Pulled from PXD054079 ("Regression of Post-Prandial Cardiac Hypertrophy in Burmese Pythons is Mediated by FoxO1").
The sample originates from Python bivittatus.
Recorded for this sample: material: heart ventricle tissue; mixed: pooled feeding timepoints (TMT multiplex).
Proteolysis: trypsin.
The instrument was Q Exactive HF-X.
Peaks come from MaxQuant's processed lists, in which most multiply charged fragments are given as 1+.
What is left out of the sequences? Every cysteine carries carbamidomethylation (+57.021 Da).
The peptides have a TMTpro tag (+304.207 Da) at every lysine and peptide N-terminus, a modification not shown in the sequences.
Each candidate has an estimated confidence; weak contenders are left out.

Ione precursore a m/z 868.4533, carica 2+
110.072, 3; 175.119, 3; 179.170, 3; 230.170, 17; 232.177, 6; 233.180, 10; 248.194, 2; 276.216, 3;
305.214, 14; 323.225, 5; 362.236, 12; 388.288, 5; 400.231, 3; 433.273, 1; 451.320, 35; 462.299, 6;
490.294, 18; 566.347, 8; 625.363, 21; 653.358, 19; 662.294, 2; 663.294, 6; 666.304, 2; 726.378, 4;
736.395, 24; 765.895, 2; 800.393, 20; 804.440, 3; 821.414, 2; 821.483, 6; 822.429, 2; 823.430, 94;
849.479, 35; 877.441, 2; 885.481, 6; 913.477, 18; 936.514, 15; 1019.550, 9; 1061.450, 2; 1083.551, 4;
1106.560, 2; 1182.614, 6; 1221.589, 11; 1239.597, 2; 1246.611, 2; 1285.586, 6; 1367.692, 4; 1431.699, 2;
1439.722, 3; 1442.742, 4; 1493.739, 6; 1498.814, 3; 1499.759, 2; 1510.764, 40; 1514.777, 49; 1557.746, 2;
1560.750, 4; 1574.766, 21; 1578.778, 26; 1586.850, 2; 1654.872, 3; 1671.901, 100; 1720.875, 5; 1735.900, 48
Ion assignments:
mz,ion
451.32,y1 +K
566.35,y2 +D
726.38,y3 +C
823.43,y4 +P
936.51,y5 +L
1083.55,y6 +M(+15.99)
1246.61,y7 +Y
362.24,b1 +G
490.29,b2 +Q
653.36,b3 +Y
800.39,b4 +M(+15.99)
913.48,b5 +L
1285.59,b8 +PCD
1019.55,y6-CH4SO
1182.61,y7-CH4SO
736.40,b4-CH4SO
849.48,b5-CH4SO
1106.56,b7-CH4SO
1221.59,b8-CH4SO
462.30,a2
625.36,a3
885.48,a5
1735.90,p
305.21,intact tag
Match: GQYM(+15.99)LPCDK (0.99)
Precursor mass error: -0.6 ppm
Explained intensity: 54%
Protein match: Cathepsin D (CTSD, A0A9F2WB21)
Precursor neutral mass: 1734.892 Da